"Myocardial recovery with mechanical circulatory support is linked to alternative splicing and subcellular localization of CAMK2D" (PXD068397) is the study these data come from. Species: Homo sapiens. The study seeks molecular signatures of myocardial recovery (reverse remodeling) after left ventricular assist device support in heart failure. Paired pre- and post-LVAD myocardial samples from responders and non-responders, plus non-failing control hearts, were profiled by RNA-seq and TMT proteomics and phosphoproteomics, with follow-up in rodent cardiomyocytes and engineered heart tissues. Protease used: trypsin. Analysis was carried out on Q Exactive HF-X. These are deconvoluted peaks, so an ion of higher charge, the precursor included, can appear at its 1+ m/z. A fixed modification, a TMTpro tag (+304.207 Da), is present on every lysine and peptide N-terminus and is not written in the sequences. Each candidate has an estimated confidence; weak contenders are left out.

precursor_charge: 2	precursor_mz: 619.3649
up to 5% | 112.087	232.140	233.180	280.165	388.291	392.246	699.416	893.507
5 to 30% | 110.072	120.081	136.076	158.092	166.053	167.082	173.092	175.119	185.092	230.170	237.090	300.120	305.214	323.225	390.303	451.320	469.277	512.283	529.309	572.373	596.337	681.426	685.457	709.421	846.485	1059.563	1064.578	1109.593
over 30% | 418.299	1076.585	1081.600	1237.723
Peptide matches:
#1 SFGLPSIGR: 99%
Precursor error: +0.1 ppm; Matched intensity: 30%; Bond coverage: 7 of 8; Protein's organism: Homo sapiens
Peak labels: 1237.723 is p; 175.119 is y1; 709.421 is b4; 305.214 is intact tag; 596.337 is b3; 529.309 is y5; 512.283 is y5-NH3; 120.081 is immonium F; 158.092 is y1-NH3; 846.485 is y8; 681.426 is a4; 392.246 is b1; 232.140 is y2; 112.087 is immonium R-NH3; 893.507 is b6; 699.416 is y7